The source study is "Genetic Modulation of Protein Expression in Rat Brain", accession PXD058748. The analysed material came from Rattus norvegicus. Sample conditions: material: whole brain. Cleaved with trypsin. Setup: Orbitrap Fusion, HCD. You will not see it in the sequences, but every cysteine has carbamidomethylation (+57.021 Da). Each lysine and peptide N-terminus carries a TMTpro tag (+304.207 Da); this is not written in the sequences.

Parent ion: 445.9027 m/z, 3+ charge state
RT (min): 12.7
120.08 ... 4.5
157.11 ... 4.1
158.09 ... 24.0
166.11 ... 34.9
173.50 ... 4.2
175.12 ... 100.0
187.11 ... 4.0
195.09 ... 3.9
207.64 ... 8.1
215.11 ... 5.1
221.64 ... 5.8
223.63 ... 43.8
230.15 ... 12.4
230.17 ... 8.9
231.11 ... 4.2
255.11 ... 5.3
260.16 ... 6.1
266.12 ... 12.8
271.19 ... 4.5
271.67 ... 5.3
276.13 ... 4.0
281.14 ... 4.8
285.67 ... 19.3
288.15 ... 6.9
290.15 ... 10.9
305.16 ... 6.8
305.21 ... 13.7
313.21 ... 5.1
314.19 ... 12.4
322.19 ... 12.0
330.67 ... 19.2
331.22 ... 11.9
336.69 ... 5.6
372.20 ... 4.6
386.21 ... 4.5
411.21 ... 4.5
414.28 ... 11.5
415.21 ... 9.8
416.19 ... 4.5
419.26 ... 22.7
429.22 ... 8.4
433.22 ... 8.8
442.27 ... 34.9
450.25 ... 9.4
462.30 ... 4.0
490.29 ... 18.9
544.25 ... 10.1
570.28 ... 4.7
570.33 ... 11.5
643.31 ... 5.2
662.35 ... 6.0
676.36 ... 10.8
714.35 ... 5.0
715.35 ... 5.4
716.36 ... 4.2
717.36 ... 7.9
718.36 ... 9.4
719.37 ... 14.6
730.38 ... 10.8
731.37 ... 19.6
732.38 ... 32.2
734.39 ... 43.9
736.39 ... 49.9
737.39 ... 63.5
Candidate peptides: {"NAADVDDRR": "99%"}
Mods: only the fixed ones
Formula: C47[13C]7H91N17[15N]2O20
Calculated mass: 1334.6863 Da
Share of listed intensity explained: 40%
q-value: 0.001
Observed mass: 1334.686 Da
Residues the ladder does not order: A3-D4
Ions assigned:
120.08 ... 4.5 = ?
157.11 ... 4.1 = y1-H2O
158.09 ... 24.0 = y1-NH3
166.11 ... 34.9 = y2(2+)
173.50 ... 4.2 = ?
175.12 ... 100.0 = y1
187.11 ... 4.0 = ?
195.09 ... 3.9 = ?
207.64 ... 8.1 = ?
215.11 ... 5.1 = y3-NH3(2+)
221.64 ... 5.8 = ?
223.63 ... 43.8 = y3(2+)
230.15 ... 12.4 = ?
230.17 ... 8.9 = ?
231.11 ... 4.2 = ?
255.11 ... 5.3 = ?
260.16 ... 6.1 = ?
266.12 ... 12.8 = ?
271.19 ... 4.5 = ?
271.67 ... 5.3 = ?
276.13 ... 4.0 = ?
281.14 ... 4.8 = y4(2+)
285.67 ... 19.3 = ?
288.15 ... 6.9 = ?
290.15 ... 10.9 = ?
305.16 ... 6.8 = ?
305.21 ... 13.7 = tag ion
313.21 ... 5.1 = y2-H2O
314.19 ... 12.4 = y2-NH3
322.19 ... 12.0 = ?
330.67 ... 19.2 = y5(2+)
331.22 ... 11.9 = y2
336.69 ... 5.6 = ?
372.20 ... 4.6 = ?
386.21 ... 4.5 = ?
411.21 ... 4.5 = ?
414.28 ... 11.5 = ?
415.21 ... 9.8 = ?
416.19 ... 4.5 = ?
419.26 ... 22.7 = b1
429.22 ... 8.4 = y3-NH3
433.22 ... 8.8 = ?
442.27 ... 34.9 = ?
450.25 ... 9.4 = ?
462.30 ... 4.0 = a2
490.29 ... 18.9 = b2
544.25 ... 10.1 = y4-NH3
570.28 ... 4.7 = ?
570.33 ... 11.5 = ?
643.31 ... 5.2 = y5-NH3
662.35 ... 6.0 = ?
676.36 ... 10.8 = b4
714.35 ... 5.0 = ?
715.35 ... 5.4 = ?
716.36 ... 4.2 = ?
717.36 ... 7.9 = ?
718.36 ... 9.4 = ?
719.37 ... 14.6 = ?
730.38 ... 10.8 = ?
731.37 ... 19.6 = ?
732.38 ... 32.2 = ?
734.39 ... 43.9 = ?
736.39 ... 49.9 = ?
737.39 ... 63.5 = ?